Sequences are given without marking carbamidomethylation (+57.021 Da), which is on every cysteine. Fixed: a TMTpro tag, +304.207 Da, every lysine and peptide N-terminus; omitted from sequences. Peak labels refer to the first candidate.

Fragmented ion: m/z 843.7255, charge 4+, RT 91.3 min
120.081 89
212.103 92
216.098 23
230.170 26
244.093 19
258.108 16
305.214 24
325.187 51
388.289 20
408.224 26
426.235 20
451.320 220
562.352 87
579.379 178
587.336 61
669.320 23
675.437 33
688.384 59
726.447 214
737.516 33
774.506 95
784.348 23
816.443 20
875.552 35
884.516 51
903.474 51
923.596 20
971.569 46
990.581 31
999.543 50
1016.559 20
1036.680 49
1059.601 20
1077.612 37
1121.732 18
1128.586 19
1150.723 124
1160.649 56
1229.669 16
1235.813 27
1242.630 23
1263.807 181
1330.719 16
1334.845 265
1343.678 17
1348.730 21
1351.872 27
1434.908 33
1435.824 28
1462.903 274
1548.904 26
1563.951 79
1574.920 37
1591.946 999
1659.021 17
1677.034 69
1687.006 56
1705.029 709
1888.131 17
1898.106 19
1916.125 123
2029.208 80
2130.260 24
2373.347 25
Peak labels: [(451.32, "y1 +K"), (579.38, "y2 +Q"), (726.45, "y3 +F"), (884.52, "y5 +SA"), (999.54, "y6 +D"), (1128.59, "y7 +E"), (1242.63, "y8 +N"), (1343.68, "y9 +T"), (737.52, "b1 +K"), (923.60, "b2 +W"), (1036.68, "b3 +L"), (1150.72, "b4 +N"), (1263.81, "b5 +L"), (1334.85, "b6 +A"), (1462.90, "b7 +Q"), (1591.95, "b8 +E"), (1705.03, "b9 +L"), (1916.13, "b11 +PN"), (2029.21, "b12 +I"), (2130.26, "b13 +T"), (2373.35, "b15 +NE"), (562.35, "y2-NH3"), (1574.92, "b8-NH3"), (1687.01, "b9-H2O"), (1898.11, "b11-H2O"), (1235.81, "a5"), (1434.91, "a7"), (1563.95, "a8"), (1677.03, "a9"), (1888.13, "a11"), (212.10, "internal PN"), (216.10, "internal TN"), (244.09, "internal NE"), (258.11, "internal QE"), (325.19, "internal LPN"), (426.24, "internal PNIT"), (669.32, "internal PNITNE"), (120.08, "imm(F)"), (305.21, "cleaved tag")]
Interpretation: KWLNLAQELPNITNEDSAFQK
Confidence: very strong
Calculated mass: 3370.8707 Da | Error: +0.7 ppm | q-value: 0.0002 | Protein's organism: Rattus norvegicus | Measured neutral mass: 3370.873 Da

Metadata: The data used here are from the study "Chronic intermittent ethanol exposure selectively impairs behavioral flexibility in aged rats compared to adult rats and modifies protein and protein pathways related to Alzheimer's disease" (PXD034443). Source organism: Rattus norvegicus. Recorded for this sample: material: hippocampus; time: young adult (8 weeks old at start); tmt mix: ethanol gavage and water gavage rats; fraction: 16. The proteins were cleaved with trypsin. What were the spectra measured on? Q Exactive HF.